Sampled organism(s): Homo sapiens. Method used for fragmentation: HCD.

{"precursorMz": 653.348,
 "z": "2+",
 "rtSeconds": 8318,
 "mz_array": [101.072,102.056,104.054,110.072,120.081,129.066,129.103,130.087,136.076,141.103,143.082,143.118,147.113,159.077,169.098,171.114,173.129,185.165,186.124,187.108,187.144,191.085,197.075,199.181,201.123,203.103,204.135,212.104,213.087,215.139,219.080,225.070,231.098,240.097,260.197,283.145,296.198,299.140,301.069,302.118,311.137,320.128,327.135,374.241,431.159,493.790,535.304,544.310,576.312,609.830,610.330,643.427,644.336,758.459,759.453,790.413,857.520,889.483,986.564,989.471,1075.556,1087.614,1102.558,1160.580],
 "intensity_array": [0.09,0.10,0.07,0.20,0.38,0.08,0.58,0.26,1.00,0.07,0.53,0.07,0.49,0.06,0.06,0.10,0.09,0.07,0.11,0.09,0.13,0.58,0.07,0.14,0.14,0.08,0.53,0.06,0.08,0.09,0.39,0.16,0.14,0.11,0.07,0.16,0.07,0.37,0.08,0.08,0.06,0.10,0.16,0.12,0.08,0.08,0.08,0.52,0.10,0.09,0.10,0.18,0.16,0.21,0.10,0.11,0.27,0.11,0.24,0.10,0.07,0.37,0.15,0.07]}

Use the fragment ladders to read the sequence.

The neutral mass calculated from the precursor m/z 653.348 and charge 2+ is 1304.681 Da.

The y-ion series, read from the C-terminus, with a start of 19.018 (water plus a proton):
y1 147.113: +128.095 = K
y2 204.135: +57.022 = G
y4 374.241: +170.106 = tentatively A + V, or G + L/I, order unknown
y6 643.427: +269.186 = tentatively L/I + R, order unknown
y7 758.459: +115.032 = D
y8 857.520: +99.061 = V
y9 986.564: +129.044 = E
y10 1087.614: +101.050 = T
From the last y ion to the intact peptide (MH+): 218.07 = tentatively A + M(+15.99), or M + S, order unknown

Beginning at a proton (1.007), read the b ions from the N-terminus:
b2 219.080: +218.073 = tentatively A + M(+15.99), or M + S, order unknown
b3 320.128: +101.048 = T
b? 989.471: +669.343 = an open gap
b? 1102.558: +113.087 = L/I
Delta mass, final b ion to full peptide (MH+ minus water): 185.12 = tentatively G + K, order unknown

From b 989.471, y 374.241 and the neutral mass: 57.02 = G

Sequence with mass gaps: {218.073}TEVD{269.186}GLGK. Any L could be I.

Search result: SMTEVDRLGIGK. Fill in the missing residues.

SM accounts for the 218.073 gap (calc. 218.073).
RL accounts for the 269.186 gap (calc. 269.185).
Calculated mass 1304.676 Da; observed 1304.681 Da.

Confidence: 0.99
Identified fragments: 102.056 [imm(E)]; 104.054 [imm(M)]; 129.103 [y1-H2O]; 130.087 [y1-NH3]; 143.118 [int(LG-CO)]; 147.113 [y1]; 171.114 [int(LG)]; 186.124 [y2-H2O]; 187.108 [y2-NH3]; 191.085 [a2]; 203.103 [int(TE-CO)]; 204.135 [y2]; 213.087 [int(TE-H2O)]; 219.080 [b2]; 231.098 [int(TE)]; 302.118 [b3-H2O]; 320.128 [b3]; 374.241 [y4]; 431.159 [b4-H2O]; 493.790 [y9 2+]; 535.304 [y10-H2O 2+]; 544.310 [y10 2+]; 609.830 [y11 2+]; 610.330 [y11 2+ M+1]; 643.427 [y6]; 644.336 [precursor-H2O 2+]; 758.459 [y7]; 857.520 [y8]; 986.564 [y9]; 989.471 [b9]; 1087.614 [y10]; 1102.558 [b10]